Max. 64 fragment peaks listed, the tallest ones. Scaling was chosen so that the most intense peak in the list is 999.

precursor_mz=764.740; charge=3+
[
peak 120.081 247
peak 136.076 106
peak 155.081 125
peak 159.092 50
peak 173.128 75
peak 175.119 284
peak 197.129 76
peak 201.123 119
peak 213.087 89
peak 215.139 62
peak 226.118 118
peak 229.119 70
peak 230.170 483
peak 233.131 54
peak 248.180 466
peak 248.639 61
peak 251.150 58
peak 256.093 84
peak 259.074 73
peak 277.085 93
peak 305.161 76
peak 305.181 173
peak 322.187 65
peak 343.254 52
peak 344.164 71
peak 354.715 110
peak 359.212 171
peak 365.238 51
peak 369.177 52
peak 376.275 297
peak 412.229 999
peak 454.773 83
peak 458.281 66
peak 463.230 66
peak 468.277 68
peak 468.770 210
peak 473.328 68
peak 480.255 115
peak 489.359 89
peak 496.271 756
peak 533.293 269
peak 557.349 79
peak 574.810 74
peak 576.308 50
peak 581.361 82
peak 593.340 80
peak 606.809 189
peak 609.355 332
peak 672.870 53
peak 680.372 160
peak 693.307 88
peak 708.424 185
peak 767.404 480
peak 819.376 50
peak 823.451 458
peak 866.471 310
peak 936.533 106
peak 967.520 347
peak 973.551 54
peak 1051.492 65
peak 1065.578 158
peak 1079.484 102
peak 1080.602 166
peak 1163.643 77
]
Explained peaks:
y1 +R 175.119
y2 +F 322.187
y4 +GT 480.255
y5 +I 593.340
y6 +S 680.372
y7 +S 767.404
y8 +V 866.471
y9 +T 967.520
y10 +L 1080.602
b1 +(tmt)-E 359.212
b2 +H 496.271
b2^2 248.639
b3 +I 609.355
b3^2 305.181
b4 +V 708.424
b4^2 354.715
b5 +D 823.451
b5^2 412.229
b6 +L 936.533
b6^2 468.770
b7 +E 1065.578
b7^2 533.293
b8^2 +M(ox) 606.809
y2-17 305.161
y4-17 463.230
y5-17 576.308
y11-64 1163.643
a2 468.277
a3 581.361
internal-TV-28 173.128
internal-LT-18 197.129
internal-TV 201.123
internal-LT 215.139
internal-DL 229.119
internal-HI 251.150
internal-EM(ox)-18 259.074
internal-EM(ox) 277.085
imm F 120.081
intact tag 230.170
Top candidate: (tmt)-EHIVDLEM(ox)LTVSSIGTFR
Confidence in the match: 0.99
Lower-ranked matches: none
Formula: C98[13C]4H167N24[15N]O32S
Calculated mass: 2291.2034 Da
Protein: EGF-containing fibulin-like extracellular matrix protein 1 (EFEMP1, Q12805)
Location: 460-477
Measured neutral mass: 2291.198 Da
Residues the ladder does not order: G15-T16

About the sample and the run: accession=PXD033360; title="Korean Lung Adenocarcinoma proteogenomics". Derived from Homo sapiens. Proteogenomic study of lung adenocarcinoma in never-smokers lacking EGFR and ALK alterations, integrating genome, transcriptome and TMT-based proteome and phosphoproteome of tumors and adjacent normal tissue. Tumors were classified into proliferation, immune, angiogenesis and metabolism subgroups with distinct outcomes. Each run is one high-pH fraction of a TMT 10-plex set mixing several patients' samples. Recorded for this sample: material: lung tissue; clinical group: never-smoker lung adenocarcinoma without EGFR or ALK alteration; extract: tryptic peptides, high-pH reversed-phase fraction, global proteome; fraction: 19. The sample was digested using trypsin. The fragmentation method was HCD, and the measurements were made on Q Exactive.